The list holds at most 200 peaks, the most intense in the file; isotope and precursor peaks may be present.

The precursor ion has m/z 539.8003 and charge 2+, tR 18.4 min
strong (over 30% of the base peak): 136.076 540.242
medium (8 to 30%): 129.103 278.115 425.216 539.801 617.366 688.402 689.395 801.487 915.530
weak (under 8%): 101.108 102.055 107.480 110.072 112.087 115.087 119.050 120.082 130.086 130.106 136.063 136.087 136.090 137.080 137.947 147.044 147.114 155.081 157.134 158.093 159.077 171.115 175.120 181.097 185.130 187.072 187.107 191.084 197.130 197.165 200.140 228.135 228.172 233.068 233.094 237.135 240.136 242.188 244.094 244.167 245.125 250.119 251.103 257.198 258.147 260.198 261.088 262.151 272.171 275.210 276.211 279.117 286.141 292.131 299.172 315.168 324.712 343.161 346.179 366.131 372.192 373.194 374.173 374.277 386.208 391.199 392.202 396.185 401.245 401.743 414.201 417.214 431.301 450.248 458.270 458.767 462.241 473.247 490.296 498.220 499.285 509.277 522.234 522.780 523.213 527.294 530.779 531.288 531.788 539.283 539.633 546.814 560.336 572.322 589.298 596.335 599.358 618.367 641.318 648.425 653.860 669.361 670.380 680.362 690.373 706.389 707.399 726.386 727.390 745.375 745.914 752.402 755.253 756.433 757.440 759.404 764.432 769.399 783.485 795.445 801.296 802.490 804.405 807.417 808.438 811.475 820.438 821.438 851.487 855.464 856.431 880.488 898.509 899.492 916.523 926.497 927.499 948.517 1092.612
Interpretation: YNLAGEGVKK, probability 0.99
Modifications: none
Calculated mass: 1077.5819 Da
Mass error: +3.9 ppm
Explained intensity: 50%
Cleavages seen: 8 of 9
Protein: Enolase (eno, A0A8S0W6A8)
Protein positions: 254-263
Measured neutral mass: 1077.586 Da
Termini: one end was not made by the enzyme
Stretches of unproven order: G5-E6
Annotation: 101.108 -> immonium K, 102.055 -> immonium E, 129.103 -> y1-H2O, 130.086 -> y1-NH3, 130.106 -> y1-H2O isotope, 136.076 -> immonium Y, 137.080 -> immonium Y isotope, 147.114 -> y1, 157.134 -> int. LA-CO, 159.077 -> int. GE-CO, 185.130 -> int. LA, 187.072 -> int. GE, 200.140 -> int. NL-CO, 228.135 -> int. NL, 228.172 -> int. VK, 244.094 -> int. GEG, 250.119 -> a2, 257.198 -> y2-H2O, 261.088 -> b2-NH3, 275.210 -> y2, 276.211 -> y2 isotope, 278.115 -> b2, 279.117 -> b2 isotope, 286.141 -> int. EGV, 299.172 -> int. NLA, 343.161 -> int. GEGV, 374.173 -> b3-NH3, 374.277 -> y3, 391.199 -> b3, 392.202 -> b3 isotope, 401.245 -> y8++, 401.743 -> y8++ isotope, 431.301 -> y4, 458.270 -> y9++, 462.241 -> b4, 531.288 -> precursor-NH3++, 531.788 -> precursor-NH3++ isotope, 539.801 -> precursor++, 599.358 -> y6-H2O, 617.366 -> y6, 618.367 -> y6 isotope, 688.402 -> y7, 801.487 -> y8, 802.490 -> y8 isotope, 898.509 -> y9-NH3, 915.530 -> y9

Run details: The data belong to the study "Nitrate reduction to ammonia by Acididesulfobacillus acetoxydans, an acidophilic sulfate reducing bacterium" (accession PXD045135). The origin of the sample is Acididesulfobacillus acetoxydans. Proteins were digested with trypsin. The spectra come from Orbitrap Exploris 480, and fragmentation was by HCD.